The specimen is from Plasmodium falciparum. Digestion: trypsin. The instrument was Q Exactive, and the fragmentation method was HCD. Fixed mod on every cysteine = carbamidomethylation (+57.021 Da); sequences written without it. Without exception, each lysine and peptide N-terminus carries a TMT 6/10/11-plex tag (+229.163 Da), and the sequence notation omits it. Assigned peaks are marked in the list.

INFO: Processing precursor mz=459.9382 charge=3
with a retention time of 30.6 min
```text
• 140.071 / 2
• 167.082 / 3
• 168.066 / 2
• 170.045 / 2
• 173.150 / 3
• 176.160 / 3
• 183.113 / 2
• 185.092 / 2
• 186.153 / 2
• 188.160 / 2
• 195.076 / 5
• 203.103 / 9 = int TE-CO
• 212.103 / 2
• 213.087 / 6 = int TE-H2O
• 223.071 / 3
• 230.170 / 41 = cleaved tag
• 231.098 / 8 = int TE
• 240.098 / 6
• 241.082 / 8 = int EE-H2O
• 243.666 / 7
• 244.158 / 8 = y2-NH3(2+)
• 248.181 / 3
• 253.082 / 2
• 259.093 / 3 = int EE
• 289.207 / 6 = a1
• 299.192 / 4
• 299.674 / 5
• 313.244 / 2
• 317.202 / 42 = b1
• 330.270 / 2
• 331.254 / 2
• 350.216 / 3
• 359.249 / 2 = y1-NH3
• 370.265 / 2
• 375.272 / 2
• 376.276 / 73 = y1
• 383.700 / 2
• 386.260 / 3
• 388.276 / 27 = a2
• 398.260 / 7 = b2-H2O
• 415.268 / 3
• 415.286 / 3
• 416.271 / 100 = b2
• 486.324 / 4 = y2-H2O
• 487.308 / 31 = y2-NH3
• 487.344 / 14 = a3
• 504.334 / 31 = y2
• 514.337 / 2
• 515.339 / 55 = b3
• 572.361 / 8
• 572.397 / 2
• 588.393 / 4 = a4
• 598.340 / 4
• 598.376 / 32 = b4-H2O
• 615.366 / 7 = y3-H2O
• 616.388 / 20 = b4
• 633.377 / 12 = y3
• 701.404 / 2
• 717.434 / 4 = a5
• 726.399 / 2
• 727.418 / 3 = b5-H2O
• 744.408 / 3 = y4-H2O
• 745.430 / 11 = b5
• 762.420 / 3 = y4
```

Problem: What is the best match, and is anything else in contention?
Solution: SVVTEEQK
Confidence: 99%